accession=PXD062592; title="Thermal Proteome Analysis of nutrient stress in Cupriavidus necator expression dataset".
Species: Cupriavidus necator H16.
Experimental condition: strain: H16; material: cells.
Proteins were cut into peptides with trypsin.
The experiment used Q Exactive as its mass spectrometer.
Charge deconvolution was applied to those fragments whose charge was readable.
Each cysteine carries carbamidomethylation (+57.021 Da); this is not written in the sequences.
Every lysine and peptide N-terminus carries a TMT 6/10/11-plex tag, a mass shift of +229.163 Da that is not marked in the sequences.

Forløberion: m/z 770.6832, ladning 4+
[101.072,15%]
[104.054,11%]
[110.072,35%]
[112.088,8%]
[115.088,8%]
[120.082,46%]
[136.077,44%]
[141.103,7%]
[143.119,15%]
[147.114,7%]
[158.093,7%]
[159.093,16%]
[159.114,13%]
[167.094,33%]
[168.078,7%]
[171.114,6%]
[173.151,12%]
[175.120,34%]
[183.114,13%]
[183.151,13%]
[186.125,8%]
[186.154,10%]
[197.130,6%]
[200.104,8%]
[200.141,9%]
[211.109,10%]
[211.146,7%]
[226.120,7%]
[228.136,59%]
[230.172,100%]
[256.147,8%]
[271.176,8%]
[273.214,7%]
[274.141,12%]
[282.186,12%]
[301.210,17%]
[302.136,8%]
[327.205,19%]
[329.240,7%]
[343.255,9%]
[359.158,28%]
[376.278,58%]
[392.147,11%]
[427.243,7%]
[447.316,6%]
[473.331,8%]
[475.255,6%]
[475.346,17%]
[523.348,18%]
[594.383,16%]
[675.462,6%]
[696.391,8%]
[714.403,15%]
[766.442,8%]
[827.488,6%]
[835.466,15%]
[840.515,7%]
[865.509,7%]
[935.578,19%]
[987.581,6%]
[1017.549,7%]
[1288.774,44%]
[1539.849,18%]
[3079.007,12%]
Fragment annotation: 101.07 = imm(Q) | 104.05 = imm(M) | 112.09 = imm(R-17) | 120.08 = imm(F) | 226.12 = PAG internal | 230.17 = cleaved tag | 273.21 = a1 | 301.21 = b1 | 376.28 = y1 | 427.24 = y5(2+) | 523.35 = y2 | 594.38 = y3 | 696.39 = b6-18 | 714.40 = b6 | 827.49 = b7
Proposed peptide: APAGSTIPPLAGRPQAELAAQMQAFK 0.90
Mods: only the fixed ones
Elemental formula: C132[13C]8H229N35[15N]2O38S
Precursor mass error: -0.6 ppm
Cleavages seen: 7 of 25
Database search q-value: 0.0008
Protein's organism: Cupriavidus necator
Observed mass: 3078.704 Da
Residues whose order the peaks leave open: P2-T6, P8-Q21, M22-Q23